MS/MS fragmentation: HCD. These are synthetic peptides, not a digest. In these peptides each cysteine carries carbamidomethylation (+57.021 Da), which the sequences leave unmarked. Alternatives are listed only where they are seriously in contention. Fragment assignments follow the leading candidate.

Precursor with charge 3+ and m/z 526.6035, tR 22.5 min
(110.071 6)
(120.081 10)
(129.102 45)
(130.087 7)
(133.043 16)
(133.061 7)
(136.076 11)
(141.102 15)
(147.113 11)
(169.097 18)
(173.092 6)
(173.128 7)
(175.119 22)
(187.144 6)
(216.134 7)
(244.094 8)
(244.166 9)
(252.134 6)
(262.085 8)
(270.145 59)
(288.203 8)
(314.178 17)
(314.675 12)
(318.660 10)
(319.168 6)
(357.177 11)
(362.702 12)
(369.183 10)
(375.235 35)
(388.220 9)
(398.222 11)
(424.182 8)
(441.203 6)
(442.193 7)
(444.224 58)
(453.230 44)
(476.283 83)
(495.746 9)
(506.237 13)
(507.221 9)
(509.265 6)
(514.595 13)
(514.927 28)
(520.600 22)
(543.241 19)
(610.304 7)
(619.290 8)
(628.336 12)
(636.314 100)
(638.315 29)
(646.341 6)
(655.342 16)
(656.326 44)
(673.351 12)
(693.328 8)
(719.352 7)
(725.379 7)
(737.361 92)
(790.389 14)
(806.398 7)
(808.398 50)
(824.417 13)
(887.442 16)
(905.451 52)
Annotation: 175.119 -> y1 +R, 288.203 -> y2 +L, 375.235 -> y3 +S, 476.283 -> y4 +T, 636.314 -> y5 +C, 318.660 -> y5^2, 737.361 -> y6 +T, 369.183 -> y6^2, 808.398 -> y7 +A, 905.451 -> y8 +P, 453.230 -> y8^2, 725.379 -> y13^2, 244.094 -> b2 +QD, 673.351 -> b6, 619.290 -> y5-17, 719.352 -> y6-18, 790.389 -> y7-18, 887.442 -> y8-18, 444.224 -> y8-18^2, 442.193 -> b4-17, 543.241 -> b5-17, 655.342 -> b6-18, 656.326 -> b6-17, 824.417 -> b8-17, 520.600 -> prec-18^3, 141.102 -> int(PA-28), 169.097 -> int(PA), 173.092 -> int(AT), 216.134 -> int(SK), 252.134 -> int(PAT-18), 262.085 -> int(TC), 270.145 -> int(PAT), 133.043 -> imm. C(cam)
Matches:
#1 QDSKTLPATCTSLR | high
Elemental formula: C64H112N20O24S
Monoisotopic mass: 1576.7879 Da
Explained intensity: 71%
Backbone bonds with an ion: 10 of 13
Observed mass: 1576.789 Da
Residues whose order the peaks leave open: S3-L6